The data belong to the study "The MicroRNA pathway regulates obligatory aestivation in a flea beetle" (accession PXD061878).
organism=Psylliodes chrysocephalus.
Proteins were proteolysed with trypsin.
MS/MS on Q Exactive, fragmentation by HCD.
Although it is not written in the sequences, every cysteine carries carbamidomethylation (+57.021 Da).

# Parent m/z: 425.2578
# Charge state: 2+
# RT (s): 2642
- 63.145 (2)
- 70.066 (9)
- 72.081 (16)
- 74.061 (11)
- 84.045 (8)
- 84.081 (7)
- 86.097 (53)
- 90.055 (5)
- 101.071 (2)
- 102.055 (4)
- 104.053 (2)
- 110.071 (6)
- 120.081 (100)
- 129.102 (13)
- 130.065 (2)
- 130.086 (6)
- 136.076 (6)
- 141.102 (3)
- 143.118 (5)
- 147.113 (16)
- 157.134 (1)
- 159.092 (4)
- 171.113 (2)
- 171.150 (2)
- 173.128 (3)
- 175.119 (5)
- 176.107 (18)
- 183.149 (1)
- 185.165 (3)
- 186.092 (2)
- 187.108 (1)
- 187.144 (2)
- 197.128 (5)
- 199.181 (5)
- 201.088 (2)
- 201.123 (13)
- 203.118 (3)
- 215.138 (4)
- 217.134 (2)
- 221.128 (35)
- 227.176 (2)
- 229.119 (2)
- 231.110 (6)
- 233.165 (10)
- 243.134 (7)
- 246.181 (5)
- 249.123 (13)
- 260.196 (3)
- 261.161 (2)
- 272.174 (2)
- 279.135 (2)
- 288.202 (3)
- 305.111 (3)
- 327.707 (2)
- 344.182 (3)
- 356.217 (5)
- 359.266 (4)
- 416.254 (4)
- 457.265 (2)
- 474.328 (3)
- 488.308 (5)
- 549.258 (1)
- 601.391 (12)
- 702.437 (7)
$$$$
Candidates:
  FTLELVK	confident
PTMs: none
Error: +0.3 ppm
Bond coverage: 6 of 6
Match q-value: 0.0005
Source protein: glutamate dehydrogenase [NAD(P)(+)] (PSYICH_LOCUS13718, A0A9P0D849)
Position in protein: 202-208
Organism: Psylliodes chrysocephalus
Precursor neutral mass: 848.501 Da
Stretches of unproven order: none
Matched peaks: 72.08: imm V; 74.06: imm T; 84.05: imm E-H2O; 84.08: imm K-NH3; 86.10: imm L/I; 102.06: imm E; 120.08: imm F; 129.10: y1-H2O+; 130.09: y1-NH3+; 147.11: y1+; 187.14: internal-TL-CO; 197.13: internal-TL-H2O; 215.14: internal-TL; 221.13: a2+; 231.11: b2-H2O+; 243.13: internal-LE; 246.18: y2+; 249.12: b2+; 344.18: internal-TLE; 356.22: internal-LEL; 359.27: y3+; 416.25: precursor-H2O++; 457.27: internal-TLEL; 488.31: y4+; 601.39: y5+; 702.44: y6+